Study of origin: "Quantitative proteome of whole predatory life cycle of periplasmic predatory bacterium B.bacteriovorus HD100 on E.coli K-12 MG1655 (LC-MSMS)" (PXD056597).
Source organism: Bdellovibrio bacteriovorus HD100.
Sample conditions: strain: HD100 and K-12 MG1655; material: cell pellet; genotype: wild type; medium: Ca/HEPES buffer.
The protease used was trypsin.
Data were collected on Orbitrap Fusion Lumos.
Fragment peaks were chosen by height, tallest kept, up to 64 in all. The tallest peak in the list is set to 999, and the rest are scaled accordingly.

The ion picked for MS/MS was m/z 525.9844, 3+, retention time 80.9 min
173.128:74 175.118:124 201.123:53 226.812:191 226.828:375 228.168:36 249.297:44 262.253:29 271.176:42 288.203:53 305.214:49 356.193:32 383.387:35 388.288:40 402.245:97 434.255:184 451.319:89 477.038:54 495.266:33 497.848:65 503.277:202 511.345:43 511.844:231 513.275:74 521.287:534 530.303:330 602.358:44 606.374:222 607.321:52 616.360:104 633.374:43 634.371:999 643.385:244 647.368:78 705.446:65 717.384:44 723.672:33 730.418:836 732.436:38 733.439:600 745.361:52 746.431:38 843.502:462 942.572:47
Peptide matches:
* [+304.2071]-ESIVISLQNLR: very high, 99%
Formula: C63[13C]7H123N17[15N]2O21
Protein match: Carbonic anhydrase (cah, Q6MKW8)
Neutral mass: 1574.931 Da
Order taken from the database: none
Assigned peaks: 175.118 (y1+); 288.203 (y2+); 402.245 (y3+); 530.303 (y4+); 643.385 (y5+); 730.418 (y6+); 843.502 (y7+); 942.572 (y8+); 434.255 (b1+); 521.287 (b2+); 634.371 (b3+); 733.439 (b4+); 271.176 (y2-NH3+); 513.275 (y4-NH3+); 503.277 (b2-H2O+); 616.360 (b3-H2O+); 606.374 (a3+); 705.446 (a4+); 173.128 (int SI-CO); 201.123 (int SI); 356.193 (int LQN); 305.214 (whole tag)